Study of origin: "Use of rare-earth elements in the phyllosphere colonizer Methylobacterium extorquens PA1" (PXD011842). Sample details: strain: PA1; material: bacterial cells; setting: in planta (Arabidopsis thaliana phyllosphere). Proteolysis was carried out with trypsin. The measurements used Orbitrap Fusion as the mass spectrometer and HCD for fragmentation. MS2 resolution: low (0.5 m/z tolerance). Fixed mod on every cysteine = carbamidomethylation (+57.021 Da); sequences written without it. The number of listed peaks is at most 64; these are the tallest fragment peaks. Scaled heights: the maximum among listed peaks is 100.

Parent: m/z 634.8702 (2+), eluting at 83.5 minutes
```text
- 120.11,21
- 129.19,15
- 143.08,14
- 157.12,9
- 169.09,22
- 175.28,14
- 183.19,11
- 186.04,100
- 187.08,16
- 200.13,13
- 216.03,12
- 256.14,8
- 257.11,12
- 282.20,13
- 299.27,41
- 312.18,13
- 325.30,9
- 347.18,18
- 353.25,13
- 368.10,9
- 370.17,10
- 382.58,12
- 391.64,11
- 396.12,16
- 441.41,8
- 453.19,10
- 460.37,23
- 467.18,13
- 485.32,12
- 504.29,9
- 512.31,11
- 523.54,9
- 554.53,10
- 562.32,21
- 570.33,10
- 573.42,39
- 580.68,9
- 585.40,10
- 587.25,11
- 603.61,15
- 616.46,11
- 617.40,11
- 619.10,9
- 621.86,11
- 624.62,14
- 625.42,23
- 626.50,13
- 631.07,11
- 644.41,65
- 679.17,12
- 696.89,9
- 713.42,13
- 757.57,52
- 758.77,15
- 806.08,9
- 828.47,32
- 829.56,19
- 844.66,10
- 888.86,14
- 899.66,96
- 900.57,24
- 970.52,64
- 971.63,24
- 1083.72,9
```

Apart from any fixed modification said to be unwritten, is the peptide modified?
None to report.

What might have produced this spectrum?
GQLAAALALLGDR
Probability correct: 99%

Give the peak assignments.
186.04 b2
899.66 y9
644.41 y6
970.52 y10
757.57 y7
299.27 b3
573.42 y5
828.47 y8
971.63 y10 iso1
900.57 y9 iso1
460.37 y4
625.42 b7
169.09 b2-NH3
829.56 y8 iso1
347.18 y3
758.77 y7 iso1
175.28 y1
282.20 b3-NH3
353.25 b4-NH3
512.31 b6
370.17 b4
1083.72 y11
157.12 y1-H2O
441.41 b5